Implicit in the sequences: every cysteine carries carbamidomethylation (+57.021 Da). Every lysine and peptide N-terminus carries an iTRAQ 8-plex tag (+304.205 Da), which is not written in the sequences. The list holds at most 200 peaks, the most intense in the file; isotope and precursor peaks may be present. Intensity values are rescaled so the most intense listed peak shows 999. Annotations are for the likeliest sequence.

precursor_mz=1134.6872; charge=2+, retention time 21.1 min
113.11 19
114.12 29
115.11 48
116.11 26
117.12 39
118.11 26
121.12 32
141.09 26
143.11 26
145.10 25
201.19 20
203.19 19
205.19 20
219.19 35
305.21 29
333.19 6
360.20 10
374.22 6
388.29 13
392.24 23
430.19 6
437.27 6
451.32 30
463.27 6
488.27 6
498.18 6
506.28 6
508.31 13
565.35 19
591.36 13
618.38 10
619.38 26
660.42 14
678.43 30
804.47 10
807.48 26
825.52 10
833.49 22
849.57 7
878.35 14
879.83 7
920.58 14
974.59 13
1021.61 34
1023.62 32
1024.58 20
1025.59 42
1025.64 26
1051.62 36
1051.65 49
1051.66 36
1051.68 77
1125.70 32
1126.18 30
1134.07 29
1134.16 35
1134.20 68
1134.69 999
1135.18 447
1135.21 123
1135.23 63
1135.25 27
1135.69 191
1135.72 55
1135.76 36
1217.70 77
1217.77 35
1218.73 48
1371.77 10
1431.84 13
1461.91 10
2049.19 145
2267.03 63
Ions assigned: 451.32 y1 +K; 565.35 y3 +GG; 678.43 y4 +L; 807.48 y5 +E; 1021.61 y7 +TL; 825.52 y10^2 +KPV; 392.24 b1 +S; 506.28 b2 +N; 1051.66 b4 +LK; 1461.91 b8; 488.27 b2-H2O; 1125.70 precursor-H2O^2; 1126.18 precursor-NH3^2; 1134.69 precursor^2; 305.21 whole tag; 113.11 reporter ion; 114.12 reporter ion; 115.11 reporter ion; 116.11 reporter ion; 117.12 reporter ion; 118.11 reporter ion
Possible sequences: {"SNLKPVTLELGGK": "99%"}
Calculated monoisotopic mass: 2267.3981 Da; Matched intensity: 41%; Measured neutral mass: 2267.360 Da

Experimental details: Species of origin: Arachis hypogaea. The sample: run type: fraction series; material: shell; extract: high-pH reversed-phase peptide fraction; itraq channels: mixed treatment conditions. Peptides were generated by digestion with trypsin. Instrument used: TripleTOF 5600.